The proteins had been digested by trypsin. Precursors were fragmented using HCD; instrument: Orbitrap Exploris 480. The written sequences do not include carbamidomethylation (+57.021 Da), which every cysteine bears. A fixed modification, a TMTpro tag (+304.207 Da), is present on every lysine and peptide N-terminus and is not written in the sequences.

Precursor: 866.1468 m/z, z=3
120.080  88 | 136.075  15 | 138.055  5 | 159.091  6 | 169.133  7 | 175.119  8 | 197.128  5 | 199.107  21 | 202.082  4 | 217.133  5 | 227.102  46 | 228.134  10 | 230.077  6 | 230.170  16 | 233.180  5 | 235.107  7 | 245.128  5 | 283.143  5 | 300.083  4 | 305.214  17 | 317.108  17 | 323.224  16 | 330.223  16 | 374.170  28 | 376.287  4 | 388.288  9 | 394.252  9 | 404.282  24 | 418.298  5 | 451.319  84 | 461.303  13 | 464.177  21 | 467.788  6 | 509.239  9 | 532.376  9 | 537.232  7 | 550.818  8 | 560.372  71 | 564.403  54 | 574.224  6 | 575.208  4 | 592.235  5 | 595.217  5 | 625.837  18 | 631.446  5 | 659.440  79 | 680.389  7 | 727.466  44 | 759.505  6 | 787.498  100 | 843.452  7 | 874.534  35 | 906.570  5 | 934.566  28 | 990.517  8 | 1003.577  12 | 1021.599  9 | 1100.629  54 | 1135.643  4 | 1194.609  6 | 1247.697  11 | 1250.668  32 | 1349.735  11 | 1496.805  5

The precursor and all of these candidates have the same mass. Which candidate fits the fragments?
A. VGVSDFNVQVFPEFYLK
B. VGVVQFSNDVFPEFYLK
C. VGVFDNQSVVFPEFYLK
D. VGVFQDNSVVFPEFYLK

Pick B, VGVVQFSNDVFPEFYLK. b and y ions with a match: 14 for A, 19 for B, 14 for C and 14 for D.

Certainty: 0.99
Fragment annotation: 120.080 = imm(F) | 136.075 = imm(Y) | 199.107 = int(PE-28) | 202.082 = int(SN) | 217.133 = int(FP-28) | 227.102 = int(PE) | 228.134 = int(VQ) | 230.077 = int(ND) | 235.107 = int(FS) | 245.128 = int(FP) | 305.214 = cleaved tag | 317.108 = int(SND) | 374.170 = int(FPE) | 376.287 = a1 | 404.282 = b1 | 451.319 = y1 | 461.303 = b2 | 464.177 = int(FSND) | 532.376 = a3 | 537.232 = int(PEFY) | 550.818 = y6^2+ | 560.372 = b3 | 564.403 = y2 | 631.446 = a4 | 659.440 = b4 | 727.466 = y3 | 759.505 = a5 | 787.498 = b5 | 874.534 = y4 | 906.570 = a6 | 934.566 = b6 | 1003.577 = y5 | 1021.599 = b7 | 1100.629 = y6 | 1135.643 = b8 | 1247.697 = y7 | 1250.668 = b9 | 1349.735 = b10 | 1496.805 = b11